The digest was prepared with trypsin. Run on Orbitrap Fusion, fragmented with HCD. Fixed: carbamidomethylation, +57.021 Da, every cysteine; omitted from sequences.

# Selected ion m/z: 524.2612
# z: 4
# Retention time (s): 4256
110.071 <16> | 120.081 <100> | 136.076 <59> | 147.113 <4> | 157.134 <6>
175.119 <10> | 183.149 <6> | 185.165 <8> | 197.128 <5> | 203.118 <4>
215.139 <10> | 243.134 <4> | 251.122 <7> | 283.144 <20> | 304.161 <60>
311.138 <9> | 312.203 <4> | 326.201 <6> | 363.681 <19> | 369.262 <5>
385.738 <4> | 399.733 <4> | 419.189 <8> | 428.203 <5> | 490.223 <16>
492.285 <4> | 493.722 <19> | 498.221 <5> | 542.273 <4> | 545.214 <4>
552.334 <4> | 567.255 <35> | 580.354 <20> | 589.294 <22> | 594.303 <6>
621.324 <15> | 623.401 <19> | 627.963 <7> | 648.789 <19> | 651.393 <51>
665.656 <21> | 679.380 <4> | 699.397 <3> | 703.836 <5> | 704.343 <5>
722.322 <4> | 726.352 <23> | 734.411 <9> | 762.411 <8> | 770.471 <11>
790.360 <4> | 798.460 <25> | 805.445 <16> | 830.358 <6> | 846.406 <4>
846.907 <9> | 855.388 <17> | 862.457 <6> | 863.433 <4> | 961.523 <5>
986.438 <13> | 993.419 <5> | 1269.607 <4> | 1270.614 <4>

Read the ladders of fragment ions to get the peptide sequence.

Neutral mass 2093.016 Da (precursor m/z 524.2612, 4+).

In the y series, reading runs from the C-terminus and begins at water plus a proton (19.018):
y1 175.119: +156.101 = R
y2 304.161: +129.042 = E
y3 419.189: +115.028 = D
y4 490.223: +71.034 = A
y5 589.294: +99.071 = V
y6 726.352: +137.058 = H
y7 855.388: +129.036 = E
y8 986.438: +131.050 = M
Gap from the last y ion to MH+: 1107.58 = a gap, not read here

Stepping through the b ions from the N-terminus, beginning from a proton (1.007):
b? 369.262: +368.255 = a gap, not read here
b? 580.354: +211.092 = a gap consistent with N + P
b? 651.393: +71.039 = A
b? 798.460: +147.067 = F
b? 961.523: +163.063 = Y

Given the precursor mass, the b ion at 961.523 and the y ion at 986.438 break bonds that are 147.07 apart: F

The steps fix {368.255}{211.092}AFYFMEHVADER, where a mass stands for residues that they leave open.

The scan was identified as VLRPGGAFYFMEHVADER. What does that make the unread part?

368.255: VLR, 368.254 by calculation
211.092: PGG, 211.096 by calculation
Peptide mass: 2093.015 Da (calculated).

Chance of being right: 0.99
Peak labels: Imm-H at 110.071, Imm-F at 120.081, Imm-Y at 136.076, y(1) at 175.119, a(2) at 185.165, internal FY-CO at 283.144, y(2) at 304.161, internal FY at 311.138, b(7)++ at 326.201, y(6)++ at 363.681, b(3) at 369.262, b(8)++ at 399.733, y(3) at 419.189, y(7)++ at 428.203, y(4) at 490.223, y(8)++ at 493.722, internal FMEH at 545.214, y(9)++ at 567.255, b(6) at 580.354, y(5) at 589.294, a(7) at 623.401, y(16)+++ at 627.963, y(10)++ at 648.789, b(7) at 651.393, y(17)+++ at 665.656, y(11)++ at 722.322, y(6) at 726.352, a(8) at 770.471, b(8) at 798.460, y(7) at 855.388, b(9) at 961.523, y(8) at 986.438